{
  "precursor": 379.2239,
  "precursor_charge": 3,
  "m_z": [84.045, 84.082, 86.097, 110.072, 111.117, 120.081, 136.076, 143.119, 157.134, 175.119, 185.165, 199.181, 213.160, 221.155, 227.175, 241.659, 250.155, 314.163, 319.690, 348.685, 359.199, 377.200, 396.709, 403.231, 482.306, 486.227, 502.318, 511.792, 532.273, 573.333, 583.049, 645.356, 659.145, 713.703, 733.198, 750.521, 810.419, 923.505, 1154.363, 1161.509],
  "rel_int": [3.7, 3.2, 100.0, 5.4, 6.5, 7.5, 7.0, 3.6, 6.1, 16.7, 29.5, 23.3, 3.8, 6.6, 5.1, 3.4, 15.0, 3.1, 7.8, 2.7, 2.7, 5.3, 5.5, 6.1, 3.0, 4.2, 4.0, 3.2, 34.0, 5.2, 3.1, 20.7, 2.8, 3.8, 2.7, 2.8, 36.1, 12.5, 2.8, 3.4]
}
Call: LVIGDHNVIR, 99%
Modifications: none
Formula: C50H86N16O14
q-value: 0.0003
Source protein: Acyl-[acyl-carrier-protein]--UDP-N-acetylglucosamine O-acyltransferase (lpxA, Q9X6P4)
Position in protein: 80-89
Order taken from the database: H6-I9
Fragment matches: y1 +R at 175.119, y5^2 at 319.690, y6^2 +D at 377.200, y7 +G at 810.419, y8 +I at 923.505, y9^2 +V at 511.792, b2 +LV at 213.160, y7-H2O^2 at 396.709, a2 at 185.165, L/I immonium at 86.097, H immonium at 110.072

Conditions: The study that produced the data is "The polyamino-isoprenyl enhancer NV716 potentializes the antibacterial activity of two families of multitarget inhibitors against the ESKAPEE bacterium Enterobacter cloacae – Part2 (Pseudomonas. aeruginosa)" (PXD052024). The sample comes from Pseudomonas aeruginosa BWHPSA046. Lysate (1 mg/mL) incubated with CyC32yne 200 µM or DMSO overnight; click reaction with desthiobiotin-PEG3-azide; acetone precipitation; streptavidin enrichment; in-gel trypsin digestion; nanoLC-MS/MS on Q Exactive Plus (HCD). The sample: strain: PAO1; material: total cell lysate; extract: streptavidin enrichment of desthiobiotin-clicked proteins. Digestion: trypsin. Acquired on Q Exactive Plus. Charge deconvolution was applied to those fragments whose charge was readable.